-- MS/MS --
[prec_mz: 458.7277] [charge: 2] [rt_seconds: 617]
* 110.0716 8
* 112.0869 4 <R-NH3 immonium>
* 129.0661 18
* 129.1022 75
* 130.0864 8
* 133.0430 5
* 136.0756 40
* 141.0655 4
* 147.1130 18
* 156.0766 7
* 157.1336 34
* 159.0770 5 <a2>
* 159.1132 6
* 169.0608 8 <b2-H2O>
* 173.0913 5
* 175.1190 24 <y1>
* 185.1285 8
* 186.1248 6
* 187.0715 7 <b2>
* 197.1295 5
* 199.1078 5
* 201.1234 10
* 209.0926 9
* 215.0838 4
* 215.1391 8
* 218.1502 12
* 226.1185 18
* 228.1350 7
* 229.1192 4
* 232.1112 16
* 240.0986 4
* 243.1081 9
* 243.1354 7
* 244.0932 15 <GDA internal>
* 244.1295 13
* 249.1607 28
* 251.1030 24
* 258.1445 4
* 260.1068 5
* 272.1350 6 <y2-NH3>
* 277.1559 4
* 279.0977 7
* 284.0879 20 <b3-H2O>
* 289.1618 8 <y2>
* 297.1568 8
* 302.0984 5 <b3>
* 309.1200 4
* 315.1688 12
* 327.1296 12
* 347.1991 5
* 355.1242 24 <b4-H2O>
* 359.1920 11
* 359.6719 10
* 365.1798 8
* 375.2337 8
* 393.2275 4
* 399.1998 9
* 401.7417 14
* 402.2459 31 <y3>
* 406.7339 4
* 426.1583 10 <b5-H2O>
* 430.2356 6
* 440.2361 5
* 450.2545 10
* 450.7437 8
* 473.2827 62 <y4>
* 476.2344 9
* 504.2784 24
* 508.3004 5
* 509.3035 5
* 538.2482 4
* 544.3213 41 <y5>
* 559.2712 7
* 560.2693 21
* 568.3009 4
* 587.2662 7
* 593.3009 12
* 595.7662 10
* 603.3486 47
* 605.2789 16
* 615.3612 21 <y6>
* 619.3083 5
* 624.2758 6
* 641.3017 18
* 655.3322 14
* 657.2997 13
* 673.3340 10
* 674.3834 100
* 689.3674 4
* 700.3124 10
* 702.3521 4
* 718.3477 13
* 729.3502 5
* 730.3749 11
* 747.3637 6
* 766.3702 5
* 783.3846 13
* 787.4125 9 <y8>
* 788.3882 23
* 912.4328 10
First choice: EGDAAALNR
Match probability: 99%
Modifications: none; Monoisotopic mass: 915.4410 Da; Matched intensity: 23%; Bonds covered: 8 of 8; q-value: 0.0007; From protein: Tropomyosin alpha-4 chain (Tpm4, Q6IRU2); Species: Mus musculus; Precursor neutral mass: 915.441 Da; Residues whose order the peaks leave open: none

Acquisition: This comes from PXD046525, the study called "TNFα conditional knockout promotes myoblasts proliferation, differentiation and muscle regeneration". Biological source: Mus musculus. Sample details: material: primary myoblasts; genotype: floxed control (Tnf flox); time: 2 days differentiation; extract: cytoplasmic protein fraction. Enzymatic digestion was performed using trypsin. Precursors were fragmented using HCD; instrument: Orbitrap Exploris 480.